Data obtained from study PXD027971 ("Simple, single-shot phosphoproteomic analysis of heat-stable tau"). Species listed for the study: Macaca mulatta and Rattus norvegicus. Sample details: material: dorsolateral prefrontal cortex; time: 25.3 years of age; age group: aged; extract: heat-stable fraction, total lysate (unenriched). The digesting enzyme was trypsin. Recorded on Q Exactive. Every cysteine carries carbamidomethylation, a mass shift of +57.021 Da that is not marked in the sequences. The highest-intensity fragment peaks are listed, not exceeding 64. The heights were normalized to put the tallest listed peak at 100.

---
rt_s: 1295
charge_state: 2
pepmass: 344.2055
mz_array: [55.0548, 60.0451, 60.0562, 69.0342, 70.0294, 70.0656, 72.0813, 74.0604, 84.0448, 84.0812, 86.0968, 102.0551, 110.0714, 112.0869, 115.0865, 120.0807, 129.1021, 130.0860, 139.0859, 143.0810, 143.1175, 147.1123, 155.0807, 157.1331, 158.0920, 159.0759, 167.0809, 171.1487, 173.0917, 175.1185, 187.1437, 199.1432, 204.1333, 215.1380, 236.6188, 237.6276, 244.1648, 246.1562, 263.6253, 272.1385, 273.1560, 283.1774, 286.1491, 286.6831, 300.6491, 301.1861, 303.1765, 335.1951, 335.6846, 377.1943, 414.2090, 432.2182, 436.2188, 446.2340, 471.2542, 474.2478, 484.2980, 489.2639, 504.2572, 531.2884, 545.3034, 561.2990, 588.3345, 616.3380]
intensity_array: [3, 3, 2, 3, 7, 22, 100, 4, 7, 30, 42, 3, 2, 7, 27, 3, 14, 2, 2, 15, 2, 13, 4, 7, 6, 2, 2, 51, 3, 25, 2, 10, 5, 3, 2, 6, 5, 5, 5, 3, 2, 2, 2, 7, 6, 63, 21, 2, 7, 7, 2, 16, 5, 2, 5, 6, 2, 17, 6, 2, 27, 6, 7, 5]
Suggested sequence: VVSTPGK
Probability correct: 99%
Error: +0.2 ppm
Bonds covered: 5 of 6
Interpreted peaks: 72.0813 [immonium V] | 301.1861 [y3] | 171.1487 [a2] | 84.0812 [immonium K-NH3] | 70.0656 [immonium P] | 489.2639 [y5] | 129.1021 [y1-H2O] | 147.1123 [y1] | 199.1432 [b2] | 588.3345 [y6] | 204.1333 [y2] | 471.2542 [y5-H2O] | 155.0807 [internal PG] | 74.0604 [immonium T] | 60.0451 [immonium S] | 130.0860 [y1-NH3] | 283.1774 [y3-H2O] | 335.1951 [prec-H2O^2+]